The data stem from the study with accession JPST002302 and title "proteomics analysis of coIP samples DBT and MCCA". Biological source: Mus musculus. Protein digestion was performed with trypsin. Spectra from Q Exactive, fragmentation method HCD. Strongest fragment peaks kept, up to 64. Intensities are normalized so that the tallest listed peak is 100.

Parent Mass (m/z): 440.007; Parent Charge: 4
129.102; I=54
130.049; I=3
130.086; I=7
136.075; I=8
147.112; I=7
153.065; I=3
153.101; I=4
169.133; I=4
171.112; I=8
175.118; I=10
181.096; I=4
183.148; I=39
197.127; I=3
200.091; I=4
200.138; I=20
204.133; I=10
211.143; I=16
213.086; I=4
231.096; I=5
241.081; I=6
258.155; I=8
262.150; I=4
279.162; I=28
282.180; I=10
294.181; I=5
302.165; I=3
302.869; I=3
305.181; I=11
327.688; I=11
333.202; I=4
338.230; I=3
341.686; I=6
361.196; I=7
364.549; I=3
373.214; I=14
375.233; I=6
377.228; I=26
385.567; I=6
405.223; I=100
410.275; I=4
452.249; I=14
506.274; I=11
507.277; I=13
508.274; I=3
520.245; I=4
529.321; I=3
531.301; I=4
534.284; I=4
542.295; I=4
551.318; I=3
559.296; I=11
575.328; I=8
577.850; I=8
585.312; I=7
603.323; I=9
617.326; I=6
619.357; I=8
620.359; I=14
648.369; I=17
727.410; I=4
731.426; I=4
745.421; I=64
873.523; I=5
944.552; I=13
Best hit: RTFPTPIAKPPVFTGK
Confidence: 99%
Modifications: none
Formula: C84H133N21O20
Theoretical neutral mass: 1756.0036 Da
Matched intensity: 71%
Bond coverage: 13 of 15
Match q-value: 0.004
Species: Mus musculus
Neutral mass: 1755.999 Da
Annotated peaks: 129.102 y1-H2O, 130.086 y1-NH3, 147.112 y1, 169.133 internal-PV-CO, 183.148 internal-PI-CO, 197.127 internal-PV, 200.138 internal-AK, 204.133 y2, 211.143 internal-PI, 258.155 b2, 282.180 internal-PIA, 294.181 internal-PPV, 302.165 b5²⁺, 305.181 y3, 341.686 b6-H2O²⁺, 373.214 y7²⁺, 377.228 a3, 385.567 y11³⁺, 405.223 b3, 410.275 internal-PIAK, 452.249 y4, 529.321 y10²⁺, 542.295 internal-PPVFT, 551.318 y5, 575.328 a5, 577.850 y11²⁺, 585.312 b5-H2O, 603.323 b5, 648.369 y6, 727.410 y7-H2O, 745.421 y7, 873.523 y8, 944.552 y9